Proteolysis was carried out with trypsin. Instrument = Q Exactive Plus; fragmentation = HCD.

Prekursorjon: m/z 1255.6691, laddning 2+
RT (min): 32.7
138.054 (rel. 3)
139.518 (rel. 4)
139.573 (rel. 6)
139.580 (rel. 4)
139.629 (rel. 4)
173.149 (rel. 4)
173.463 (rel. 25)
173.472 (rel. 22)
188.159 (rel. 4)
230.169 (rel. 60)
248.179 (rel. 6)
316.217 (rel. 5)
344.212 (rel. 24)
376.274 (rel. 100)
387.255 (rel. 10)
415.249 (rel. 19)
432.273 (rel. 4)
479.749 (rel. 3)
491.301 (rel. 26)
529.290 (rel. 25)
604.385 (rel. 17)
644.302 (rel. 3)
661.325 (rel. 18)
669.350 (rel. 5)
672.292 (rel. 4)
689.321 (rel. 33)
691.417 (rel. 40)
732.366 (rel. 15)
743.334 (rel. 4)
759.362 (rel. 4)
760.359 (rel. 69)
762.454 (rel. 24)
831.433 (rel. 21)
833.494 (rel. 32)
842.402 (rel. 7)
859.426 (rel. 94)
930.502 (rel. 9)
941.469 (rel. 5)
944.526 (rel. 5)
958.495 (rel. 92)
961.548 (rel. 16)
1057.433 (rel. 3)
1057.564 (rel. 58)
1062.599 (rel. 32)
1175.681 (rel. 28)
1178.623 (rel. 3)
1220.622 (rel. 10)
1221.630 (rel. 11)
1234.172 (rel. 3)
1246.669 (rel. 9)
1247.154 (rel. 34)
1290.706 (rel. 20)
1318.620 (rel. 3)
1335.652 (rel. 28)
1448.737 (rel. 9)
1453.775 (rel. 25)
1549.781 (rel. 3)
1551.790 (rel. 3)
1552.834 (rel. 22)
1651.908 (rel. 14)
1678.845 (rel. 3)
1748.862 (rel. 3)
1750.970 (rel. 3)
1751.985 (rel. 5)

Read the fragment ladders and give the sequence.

Neutral precursor mass: 2509.324 Da, from m/z 1255.6691 at charge 2+.

y ions read from the C-terminal end; the starting point is water plus a proton (19.018):
y1 376.274: +357.256 = K(+229.16)
y2 491.301: +115.027 = D
y3 604.385: +113.084 = L/I
y4 691.417: +87.032 = S
y5 762.454: +71.037 = A
y6 833.494: +71.040 = A
y7 961.548: +128.054 = Q
y8 1062.599: +101.051 = T
y9 1175.681: +113.082 = L/I
y10 1290.706: +115.025 = D
y11 1453.775: +163.069 = Y
y12 1552.834: +99.059 = V
y13 1651.908: +99.074 = V
y14 1750.970: +99.062 = V
From the last y ion up to MH+: 759.36 = a gap (residues unknown)

Starting from a proton (1.007), the b series reads from the N-terminus:
b1 344.212: +343.205 = N with the terminal +229.16
b2 415.249: +71.037 = A
b3 529.290: +114.041 = N
b4 689.321: +160.031 = C(+57.02)
b5 760.359: +71.038 = A
b6 859.426: +99.067 = V
b7 958.495: +99.069 = V
b8 1057.564: +99.069 = V
b9 1220.622: +163.058 = Y
b10 1335.652: +115.030 = D
b11 1448.737: +113.085 = L/I
b12 1549.781: +101.044 = T
b14 1748.862: +199.081 = possibly A + Q (order not shown)

Answer: the peptide is [TMT6plex]-NANC[Carbamidomethyl]AVVVYDITQAASLDK[TMT6plex], with calculated mass 2509.325 Da. These steps cannot tell L from I.

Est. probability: 99%
Fragment matches:
y1 376.27
y2 491.30
y3 604.39
y4 691.42
y5 762.45
y6 833.49
y7 961.55
y8 1062.60
y9 1175.68
y10 1290.71
y11 1453.78
y12 1552.83
y13 1651.91
y14 1750.97
b1 344.21
b2 415.25
b3 529.29
b4 689.32
b5 760.36
b6 859.43
b7 958.50
b8 1057.56
b9 1220.62
b10 1335.65
b11 1448.74
b12 1549.78
b14 1748.86
y7-17 944.53
b4-17 672.29
b5-17 743.33
b6-17 842.40
b7-17 941.47
b10-17 1318.62
a1 316.22
a2 387.26
a4 661.33
a5 732.37
a6 831.43
a7 930.50
precursor-18^2+ 1246.67
precursor-17^2+ 1247.15
intact tag 230.17
b9 13C 1221.63
y14 13C 1751.99